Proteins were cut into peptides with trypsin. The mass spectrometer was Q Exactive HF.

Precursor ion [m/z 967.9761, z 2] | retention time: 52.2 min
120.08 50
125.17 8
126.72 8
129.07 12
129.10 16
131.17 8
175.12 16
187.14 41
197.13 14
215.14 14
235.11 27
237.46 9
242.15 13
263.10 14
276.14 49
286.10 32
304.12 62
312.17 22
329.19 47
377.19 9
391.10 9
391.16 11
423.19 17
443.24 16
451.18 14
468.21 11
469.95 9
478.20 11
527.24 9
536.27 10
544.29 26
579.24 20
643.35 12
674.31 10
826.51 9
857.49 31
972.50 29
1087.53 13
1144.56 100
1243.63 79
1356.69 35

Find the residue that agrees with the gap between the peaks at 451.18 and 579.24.
Gap: 128.06 | Match: glutamine (Q) | Residue mass: 128.06

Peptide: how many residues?
Peptide length = 18 residues.

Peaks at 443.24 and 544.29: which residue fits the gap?
Spacing 101.05 -> threonine (T), residue mass 101.05.

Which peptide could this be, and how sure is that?
- TSDFQIVGDDLTVTNPGR - 0.99

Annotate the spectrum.
120.08: imm(F)
175.12: y(1)
187.14: internal LT-28
197.13: internal LT-18
215.14: internal LT
235.11: internal DF-28
242.15: internal QI
263.10: internal DF
276.14: internal FQ
286.10: b(3)-18
304.12: b(3)
312.17: y(3)-17
329.19: y(3)
423.19: a(4)
443.24: y(4)
451.18: b(4)
478.20: internal SDFQ
544.29: y(5)
579.24: b(5)
643.35: y(6)
674.31: b(6)-18
857.49: y(8)
972.50: y(9)
1087.53: y(10)
1144.56: y(11)
1243.63: y(12)

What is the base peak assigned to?
m/z 1144.56, ion y(11), the last 11 residues (GDDLTVTNPGR), charge 1+.

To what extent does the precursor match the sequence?
The mass error is -0.3 ppm, as the calculated m/z is 967.9763.

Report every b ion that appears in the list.
b3, b4 and b5.

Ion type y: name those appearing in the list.
y1, y3, y4, y5, y6, y8, y9, y10, y11 and y12.